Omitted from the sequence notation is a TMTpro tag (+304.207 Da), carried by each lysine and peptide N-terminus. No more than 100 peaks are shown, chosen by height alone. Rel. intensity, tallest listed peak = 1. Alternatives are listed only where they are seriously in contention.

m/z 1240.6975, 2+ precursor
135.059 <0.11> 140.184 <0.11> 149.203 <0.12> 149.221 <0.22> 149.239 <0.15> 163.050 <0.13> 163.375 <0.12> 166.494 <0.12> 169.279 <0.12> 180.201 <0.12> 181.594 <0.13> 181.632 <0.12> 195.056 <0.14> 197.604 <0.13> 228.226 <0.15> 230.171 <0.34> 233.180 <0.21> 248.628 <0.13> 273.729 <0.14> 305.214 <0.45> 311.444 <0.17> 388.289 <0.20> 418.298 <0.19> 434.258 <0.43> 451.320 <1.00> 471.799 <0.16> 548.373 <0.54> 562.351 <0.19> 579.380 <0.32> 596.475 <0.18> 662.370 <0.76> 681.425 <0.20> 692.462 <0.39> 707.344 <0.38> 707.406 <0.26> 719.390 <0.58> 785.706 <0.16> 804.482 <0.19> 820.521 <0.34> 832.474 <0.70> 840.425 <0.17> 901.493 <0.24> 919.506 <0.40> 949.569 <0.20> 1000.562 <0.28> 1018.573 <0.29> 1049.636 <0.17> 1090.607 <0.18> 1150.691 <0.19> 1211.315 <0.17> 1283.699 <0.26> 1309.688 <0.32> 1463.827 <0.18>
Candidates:
1. EIN(deam)GISVANQTVEQLQK [98%]
Molecular formula: C95[13C]14H184N24[15N]4O36
Calculated monoisotopic mass: 2479.3779 Da
Share of listed intensity explained: 49%
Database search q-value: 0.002
Protein's organism: Mus musculus
Observed mass: 2479.380 Da
Residues the ladder does not order: I2-N3, A8-V12
Peaks accounted for: 451.320 y1, 662.370 b3, 832.474 b5, 719.390 b4, 305.214 tag ion, 434.258 b1, 919.506 b6, 692.462 y3, 820.521 y4, 579.380 y2, 1018.573 b7, 1000.562 b7-H2O, 901.493 b6-H2O, 949.569 y5, 804.482 a5, 562.351 y2-NH3

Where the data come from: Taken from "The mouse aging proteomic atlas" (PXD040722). The sample was taken from Mus musculus. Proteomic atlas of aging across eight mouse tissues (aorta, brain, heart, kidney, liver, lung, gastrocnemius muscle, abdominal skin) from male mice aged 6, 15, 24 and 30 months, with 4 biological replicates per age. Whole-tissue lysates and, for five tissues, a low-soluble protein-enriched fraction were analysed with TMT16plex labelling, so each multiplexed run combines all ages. The sample: strain: C57BL/6J; genotype: wild type; mixed in run: ages 6, 15, 24 and 30 months. Cleaved with trypsin. These spectra were measured on Orbitrap Fusion Lumos.